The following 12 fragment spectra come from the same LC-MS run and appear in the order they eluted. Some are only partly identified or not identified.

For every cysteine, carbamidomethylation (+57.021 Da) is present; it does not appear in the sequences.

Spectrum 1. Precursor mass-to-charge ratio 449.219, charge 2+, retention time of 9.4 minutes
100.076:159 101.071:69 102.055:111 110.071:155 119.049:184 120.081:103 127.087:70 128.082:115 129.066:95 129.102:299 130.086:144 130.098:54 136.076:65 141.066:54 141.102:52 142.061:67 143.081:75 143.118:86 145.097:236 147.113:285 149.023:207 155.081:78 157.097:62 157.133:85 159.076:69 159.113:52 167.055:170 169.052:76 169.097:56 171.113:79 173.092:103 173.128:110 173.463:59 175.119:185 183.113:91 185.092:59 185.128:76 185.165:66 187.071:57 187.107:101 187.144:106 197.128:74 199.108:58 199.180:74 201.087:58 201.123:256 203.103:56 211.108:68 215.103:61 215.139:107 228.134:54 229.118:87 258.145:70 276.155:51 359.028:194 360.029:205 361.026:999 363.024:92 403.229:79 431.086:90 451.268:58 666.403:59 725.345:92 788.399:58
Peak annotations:
129.102 y1-H2O+
147.113 y1+
145.097 a2+
130.086 y1-NH3+
102.055 E immonium
120.081 F immonium
173.092 b2+
725.345 y6+
155.081 b2-H2O+
Sequence: TANTESFK (prob. 80%)
Neutral mass: 896.423 Da

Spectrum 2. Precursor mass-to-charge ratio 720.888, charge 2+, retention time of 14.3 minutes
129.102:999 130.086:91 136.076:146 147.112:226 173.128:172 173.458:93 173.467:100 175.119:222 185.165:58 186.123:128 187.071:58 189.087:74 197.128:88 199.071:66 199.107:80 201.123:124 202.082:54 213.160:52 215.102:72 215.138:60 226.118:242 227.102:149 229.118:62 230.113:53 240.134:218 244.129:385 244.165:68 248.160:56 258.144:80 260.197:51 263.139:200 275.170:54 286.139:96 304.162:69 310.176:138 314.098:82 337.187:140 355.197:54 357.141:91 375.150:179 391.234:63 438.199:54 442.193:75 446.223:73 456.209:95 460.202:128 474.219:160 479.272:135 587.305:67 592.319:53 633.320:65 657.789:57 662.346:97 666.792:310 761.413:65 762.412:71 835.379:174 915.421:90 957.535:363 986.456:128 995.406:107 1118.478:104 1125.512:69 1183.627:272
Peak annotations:
957.535 y9+
1183.627 y11+
175.119 y1+
240.134 b2-H2O+
337.187 b3-H2O+
479.272 y9++
662.346 y6+
258.144 b2+
761.413 y7+
355.197 b3+
592.319 y11++
Sequence: EKPEPVVVTETGR (prob. 99%)
Modifications: none; Neutral mass: 1439.761 Da

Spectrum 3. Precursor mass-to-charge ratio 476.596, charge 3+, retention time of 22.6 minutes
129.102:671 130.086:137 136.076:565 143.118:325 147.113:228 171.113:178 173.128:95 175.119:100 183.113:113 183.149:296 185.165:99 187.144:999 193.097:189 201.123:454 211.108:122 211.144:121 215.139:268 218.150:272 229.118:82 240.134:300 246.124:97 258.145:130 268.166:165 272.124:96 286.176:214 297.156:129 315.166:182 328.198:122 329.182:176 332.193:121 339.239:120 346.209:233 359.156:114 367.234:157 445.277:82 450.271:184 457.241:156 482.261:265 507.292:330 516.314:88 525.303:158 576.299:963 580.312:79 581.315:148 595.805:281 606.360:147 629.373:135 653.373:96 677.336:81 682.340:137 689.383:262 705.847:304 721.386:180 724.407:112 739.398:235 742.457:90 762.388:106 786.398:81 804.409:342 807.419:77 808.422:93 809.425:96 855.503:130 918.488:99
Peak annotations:
576.299 y5+
129.102 y1-H2O+
201.123 y2-NH3+
804.409 y7+
507.292 b5-H2O+
240.134 b2-H2O+
218.150 y2+
482.261 int(PIGVD)
689.383 y6+
739.398 b7+
346.209 y3+
147.113 y1+
450.271 b4-H2O+
721.386 b7-H2O+
329.182 y3-NH3+
268.166 int(PIG)
525.303 b5+
367.234 int(PIGV)
457.241 y4-H2O+
606.360 b6-H2O+
130.086 y1-NH3+
258.145 b2+
328.198 y3-H2O+
339.239 int(KPI)
359.156 int(TEQ)
272.124 int(GVD)
786.398 y7-H2O+
Sequence: EKPIGVDLTEQAK (prob. 99%)
Modifications: none; Neutral mass: 1426.766 Da

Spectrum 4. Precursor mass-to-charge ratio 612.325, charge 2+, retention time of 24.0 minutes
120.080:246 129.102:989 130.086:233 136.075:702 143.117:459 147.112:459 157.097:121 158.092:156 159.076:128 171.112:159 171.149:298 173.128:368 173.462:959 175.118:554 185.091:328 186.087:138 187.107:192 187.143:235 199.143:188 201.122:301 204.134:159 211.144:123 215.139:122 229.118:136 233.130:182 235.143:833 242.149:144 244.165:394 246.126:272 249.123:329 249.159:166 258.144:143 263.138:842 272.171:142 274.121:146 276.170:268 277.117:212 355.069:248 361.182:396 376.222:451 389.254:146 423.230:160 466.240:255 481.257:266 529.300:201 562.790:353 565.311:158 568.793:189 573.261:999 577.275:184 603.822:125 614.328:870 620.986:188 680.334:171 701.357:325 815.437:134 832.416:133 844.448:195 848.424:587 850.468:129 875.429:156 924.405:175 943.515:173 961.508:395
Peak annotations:
573.261 y5+
263.138 b2+
235.143 a2+
136.075 Y immonium
848.424 y7+
175.118 y1+
376.222 b3+
361.182 y3+
961.508 y8+
562.790 y9++
701.357 y6+
481.257 y8++
120.080 F immonium
423.230 b7-H2O++
158.092 y1-NH3+
389.254 int(LFK)
Sequence: VYLFKPDGER (prob. 99%)
Modifications: none; Neutral mass: 1222.635 Da

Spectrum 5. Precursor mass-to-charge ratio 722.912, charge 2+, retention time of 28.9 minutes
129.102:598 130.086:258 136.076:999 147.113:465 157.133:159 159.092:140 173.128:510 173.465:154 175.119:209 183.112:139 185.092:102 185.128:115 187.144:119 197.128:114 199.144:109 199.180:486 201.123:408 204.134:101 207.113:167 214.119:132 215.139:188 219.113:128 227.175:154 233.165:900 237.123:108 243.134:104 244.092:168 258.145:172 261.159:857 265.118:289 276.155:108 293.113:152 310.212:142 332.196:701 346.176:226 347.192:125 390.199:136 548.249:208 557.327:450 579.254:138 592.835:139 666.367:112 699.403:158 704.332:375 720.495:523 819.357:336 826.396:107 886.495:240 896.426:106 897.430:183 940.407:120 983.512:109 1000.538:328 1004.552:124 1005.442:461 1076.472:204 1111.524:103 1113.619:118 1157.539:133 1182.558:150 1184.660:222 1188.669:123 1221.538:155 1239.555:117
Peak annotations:
233.165 a2+
261.159 b2+
332.196 b3+
129.102 y1-H2O+
147.113 y1+
557.327 y5+
1000.538 y9+
130.086 y1-NH3+
886.495 y8+
1184.660 y11+
258.145 y2-H2O+
592.835 y11++
347.192 y3+
1113.619 y10+
666.367 y12++
983.512 y9-NH3+
276.155 y2+
Sequence: IFALNSNKPLAEK (prob. 99%)
Modifications: none; Neutral mass: 1443.809 Da

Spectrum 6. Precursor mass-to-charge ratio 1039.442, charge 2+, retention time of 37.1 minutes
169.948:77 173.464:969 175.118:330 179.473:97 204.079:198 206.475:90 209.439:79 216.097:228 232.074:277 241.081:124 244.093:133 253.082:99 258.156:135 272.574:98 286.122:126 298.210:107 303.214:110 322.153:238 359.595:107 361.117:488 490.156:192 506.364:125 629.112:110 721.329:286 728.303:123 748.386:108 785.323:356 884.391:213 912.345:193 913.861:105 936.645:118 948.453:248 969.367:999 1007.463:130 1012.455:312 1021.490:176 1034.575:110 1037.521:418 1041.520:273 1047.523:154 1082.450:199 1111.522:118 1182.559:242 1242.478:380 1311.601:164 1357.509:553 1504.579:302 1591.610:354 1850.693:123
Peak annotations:
785.323 y6+
175.118 y1+
1012.455 y8+
721.329 y6-CH4SO+
948.453 y8-CH4SO+
1182.559 y10+
322.153 y2+
216.097 b2+
884.391 y7+
1311.601 y11+
1047.523 y9-CH4SO+
258.156 y2-CH4SO+
728.303 y5+
1111.522 y9+
Sequence: TNESDGYEAVQVGYQDM[Oxidation]R (prob. 99%)
Modifications: oxidation on M17; Neutral mass: 2076.869 Da

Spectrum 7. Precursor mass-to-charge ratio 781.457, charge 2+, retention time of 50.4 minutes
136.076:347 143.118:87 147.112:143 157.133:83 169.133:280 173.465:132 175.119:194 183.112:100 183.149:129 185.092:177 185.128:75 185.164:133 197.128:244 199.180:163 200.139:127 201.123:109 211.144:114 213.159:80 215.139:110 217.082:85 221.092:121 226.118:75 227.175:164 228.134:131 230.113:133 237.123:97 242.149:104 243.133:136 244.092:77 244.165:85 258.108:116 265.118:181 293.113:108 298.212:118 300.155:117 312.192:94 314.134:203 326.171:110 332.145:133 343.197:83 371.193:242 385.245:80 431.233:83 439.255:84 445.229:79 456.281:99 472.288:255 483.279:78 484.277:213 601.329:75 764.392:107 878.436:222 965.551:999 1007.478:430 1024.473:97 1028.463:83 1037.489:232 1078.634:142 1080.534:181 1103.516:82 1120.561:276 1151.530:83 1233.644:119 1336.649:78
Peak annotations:
965.551 y9+
371.193 b4+
484.277 b5+
175.119 y1+
1078.634 y10+
300.155 int(GEL)
258.108 int(AGE)
242.149 b3+
456.281 a5+
343.197 a4+
157.133 a2+
483.279 y9++
185.128 b2+
Sequence: IAGELLPSVIHVSAR (prob. 90%)
Modifications: none; Neutral mass: 1560.899 Da

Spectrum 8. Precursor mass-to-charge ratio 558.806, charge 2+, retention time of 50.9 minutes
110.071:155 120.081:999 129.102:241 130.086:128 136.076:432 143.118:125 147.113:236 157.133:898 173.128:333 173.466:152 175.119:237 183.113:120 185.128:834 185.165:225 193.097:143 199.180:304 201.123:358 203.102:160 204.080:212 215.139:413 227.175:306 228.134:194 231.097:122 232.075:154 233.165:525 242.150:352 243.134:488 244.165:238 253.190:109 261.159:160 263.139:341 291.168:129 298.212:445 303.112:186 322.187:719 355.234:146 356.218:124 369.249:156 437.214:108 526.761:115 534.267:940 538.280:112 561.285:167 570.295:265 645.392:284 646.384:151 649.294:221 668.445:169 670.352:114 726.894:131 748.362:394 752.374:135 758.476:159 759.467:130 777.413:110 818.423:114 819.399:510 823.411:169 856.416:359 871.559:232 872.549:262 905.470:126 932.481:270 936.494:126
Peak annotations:
120.081 F immonium
534.267 y4+
157.133 a2+
185.128 b2+
322.187 y2+
819.399 y7+
298.212 b3+
748.362 y6+
932.481 y8+
175.119 y1+
649.294 y5+
369.249 b4+
777.413 b8-H2O+
437.214 y3+
Sequence: ALLAVDPDFR (prob. 99%)
Modifications: none; Neutral mass: 1115.597 Da

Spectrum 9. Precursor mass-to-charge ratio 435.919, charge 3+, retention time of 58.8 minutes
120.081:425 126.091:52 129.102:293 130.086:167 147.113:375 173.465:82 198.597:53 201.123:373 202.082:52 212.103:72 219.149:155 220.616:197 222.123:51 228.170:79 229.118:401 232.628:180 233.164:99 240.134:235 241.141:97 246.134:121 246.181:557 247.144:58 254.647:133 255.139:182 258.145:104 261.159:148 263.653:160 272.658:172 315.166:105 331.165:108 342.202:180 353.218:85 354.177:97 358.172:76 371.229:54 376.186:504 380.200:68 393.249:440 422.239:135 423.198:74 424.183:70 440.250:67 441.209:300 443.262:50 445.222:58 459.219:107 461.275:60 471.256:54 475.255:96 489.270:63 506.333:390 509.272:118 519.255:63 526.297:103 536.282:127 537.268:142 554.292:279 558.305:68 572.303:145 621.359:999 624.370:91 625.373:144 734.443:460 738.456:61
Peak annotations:
621.359 y5+
246.181 y2+
376.186 int(DLF)
734.443 y6+
393.249 y3+
120.081 F immonium
229.118 int(ID)
506.333 y4+
147.113 y1+
201.123 int(SL)
441.209 b4-H2O+
129.102 y1-H2O+
554.292 b5-H2O+
240.134 b2-H2O+
342.202 int(LID)
130.086 y1-NH3+
219.149 int(FV-CO)
261.159 int(LF)
572.303 b5+
459.219 b4+
315.166 int(NSL)
258.145 b2+
233.164 int(LF-CO)
354.177 b3-H2O+
475.255 int(DLFV)
228.170 y2-H2O+
489.270 int(IDLF)
247.144 int(FV)
202.082 int(NS)
443.262 int(KNSL)
Sequence: EKNSLIDLFVK (prob. 99%)
Modifications: none; Neutral mass: 1304.735 Da

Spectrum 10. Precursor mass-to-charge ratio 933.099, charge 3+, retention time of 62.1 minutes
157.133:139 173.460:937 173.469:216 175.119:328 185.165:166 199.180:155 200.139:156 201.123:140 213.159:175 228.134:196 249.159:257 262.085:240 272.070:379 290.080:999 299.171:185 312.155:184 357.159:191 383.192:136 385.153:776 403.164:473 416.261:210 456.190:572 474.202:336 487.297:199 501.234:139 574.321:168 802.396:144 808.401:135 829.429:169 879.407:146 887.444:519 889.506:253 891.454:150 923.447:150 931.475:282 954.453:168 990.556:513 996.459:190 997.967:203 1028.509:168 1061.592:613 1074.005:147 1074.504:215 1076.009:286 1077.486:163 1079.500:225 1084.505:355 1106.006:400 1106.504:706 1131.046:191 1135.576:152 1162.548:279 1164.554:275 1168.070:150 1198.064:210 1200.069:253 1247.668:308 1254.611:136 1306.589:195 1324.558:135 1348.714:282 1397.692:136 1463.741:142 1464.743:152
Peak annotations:
290.080 b2+
385.153 b3-H2O+
1106.504 y20++ 13C
456.190 b4-H2O+
887.444 y8+
403.164 b3+
1106.006 y20++
272.070 b2-H2O+
474.202 b4+
1162.548 y21++
262.085 a2+
1074.504 y20-CH4SO++ 13C
1198.064 y22++
299.171 int(NLA)
574.321 y5+
1077.486 y19++
200.139 y2-H2O+
1074.005 y20-CH4SO++
201.123 y2-NH3+
1254.611 y23++
Sequence: ECIALGYSSVM[Oxidation]FDGHNLPTDENLAK (prob. 90%)
Modifications: oxidation on M11; Neutral mass: 2796.275 Da

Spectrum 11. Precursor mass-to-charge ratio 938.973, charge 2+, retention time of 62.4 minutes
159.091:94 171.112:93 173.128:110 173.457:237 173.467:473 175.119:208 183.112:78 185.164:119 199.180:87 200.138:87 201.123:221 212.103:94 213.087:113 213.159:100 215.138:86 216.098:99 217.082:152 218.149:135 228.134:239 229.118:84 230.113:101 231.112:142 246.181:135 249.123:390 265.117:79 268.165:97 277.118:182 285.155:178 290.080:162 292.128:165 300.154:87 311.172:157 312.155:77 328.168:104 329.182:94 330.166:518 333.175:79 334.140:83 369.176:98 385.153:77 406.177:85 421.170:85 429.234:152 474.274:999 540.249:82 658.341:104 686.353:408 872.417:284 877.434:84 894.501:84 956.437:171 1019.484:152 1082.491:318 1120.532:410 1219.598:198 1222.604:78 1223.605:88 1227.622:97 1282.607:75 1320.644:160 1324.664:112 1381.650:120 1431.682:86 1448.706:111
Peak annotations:
474.274 y4+
330.166 b3+
1120.532 y10+
686.353 y6+
872.417 y8+
1219.598 y11+
1320.644 y12+
311.172 int(VQT-H2O)
1019.484 y9+
217.082 b2+
429.234 b4+
246.181 y2+
1448.706 y13+
328.168 int(PMV)
658.341 b6+
329.182 int(VQT)
1431.682 y13-NH3+
334.140 int(FGE)
540.249 int(PDPMV)
312.155 b3-H2O+
Sequence: TDIVQTVTFGEPDPMVK (prob. 99%)
Modifications: none; Neutral mass: 1875.931 Da

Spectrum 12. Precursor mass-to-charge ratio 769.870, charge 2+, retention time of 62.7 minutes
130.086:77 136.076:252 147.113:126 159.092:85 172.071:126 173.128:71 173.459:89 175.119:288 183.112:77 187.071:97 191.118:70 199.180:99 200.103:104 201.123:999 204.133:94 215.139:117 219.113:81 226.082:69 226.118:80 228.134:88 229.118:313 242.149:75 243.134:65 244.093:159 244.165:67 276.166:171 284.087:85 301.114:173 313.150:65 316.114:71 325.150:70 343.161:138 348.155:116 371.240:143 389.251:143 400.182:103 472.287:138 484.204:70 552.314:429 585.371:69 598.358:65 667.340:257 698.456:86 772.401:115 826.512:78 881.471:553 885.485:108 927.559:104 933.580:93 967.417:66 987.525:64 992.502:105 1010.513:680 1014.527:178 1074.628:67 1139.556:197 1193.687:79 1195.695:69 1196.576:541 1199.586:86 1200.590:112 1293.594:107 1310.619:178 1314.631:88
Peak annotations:
201.123 a2+
1010.513 y8+
881.471 y7+
1196.576 y10+
552.314 y4+
229.118 b2+
175.119 y1+
667.340 y5+
136.076 Y immonium
1139.556 y9+
1310.619 y11+
301.114 int(NGE)
276.166 y2+
371.240 y3-H2O+
389.251 y3+
343.161 b3+
172.071 int(NG)
215.139 int(LT)
1293.594 y11-NH3+
992.502 y8-H2O+
400.182 b4+
187.071 int(GE)
228.134 int(LN)
316.114 int(GEE)
325.150 b3-H2O+
243.134 int(EL)
Sequence: DLNGEELTDYLTR (prob. 99%)
Modifications: none; Neutral mass: 1537.725 Da

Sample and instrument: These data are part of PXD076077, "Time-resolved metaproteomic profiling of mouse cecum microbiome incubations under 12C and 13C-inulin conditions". Mouse cecal microbial communities were incubated anaerobically in diluted medium with inulin, either unlabeled or uniformly 13C-labeled, to trace substrate assimilation into proteins by proteomic stable isotope probing. Samples were taken over a 24-hour time course (0–24 h) with biological replicates and analysed by label-free metaproteomics. Digestion: trypsin. Instrument: Orbitrap Fusion, HCD.